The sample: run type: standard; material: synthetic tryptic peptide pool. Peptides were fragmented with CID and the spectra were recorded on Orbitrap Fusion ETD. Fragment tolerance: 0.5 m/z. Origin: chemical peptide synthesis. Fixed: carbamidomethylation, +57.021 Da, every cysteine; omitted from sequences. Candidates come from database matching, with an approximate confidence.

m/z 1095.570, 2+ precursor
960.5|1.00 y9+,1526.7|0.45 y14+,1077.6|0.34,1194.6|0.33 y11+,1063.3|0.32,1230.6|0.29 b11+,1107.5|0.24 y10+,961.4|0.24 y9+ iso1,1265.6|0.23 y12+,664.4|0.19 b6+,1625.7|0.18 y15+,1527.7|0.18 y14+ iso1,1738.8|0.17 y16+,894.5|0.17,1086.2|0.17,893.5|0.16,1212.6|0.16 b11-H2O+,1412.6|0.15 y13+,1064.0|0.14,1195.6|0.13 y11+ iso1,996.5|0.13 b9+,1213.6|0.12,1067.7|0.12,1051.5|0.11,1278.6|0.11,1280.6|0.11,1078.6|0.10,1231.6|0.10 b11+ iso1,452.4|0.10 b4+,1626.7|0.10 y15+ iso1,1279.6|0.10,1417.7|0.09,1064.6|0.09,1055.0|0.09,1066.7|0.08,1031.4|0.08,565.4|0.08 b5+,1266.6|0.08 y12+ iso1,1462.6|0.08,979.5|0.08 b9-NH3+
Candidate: PQLILVNM[+15.9949]ASFPECTAAAIK (prob. 0.90)
PTMs: oxidation on M8
Formula: C97H160N24O29S2
Monoisotopic mass: 2189.1224 Da
Bonds covered: 8 of 19
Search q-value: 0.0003
Observed mass: 2189.125 Da
Specificity: one end was not made by the enzyme
Stretches of unproven order: P1-I4, P12-K20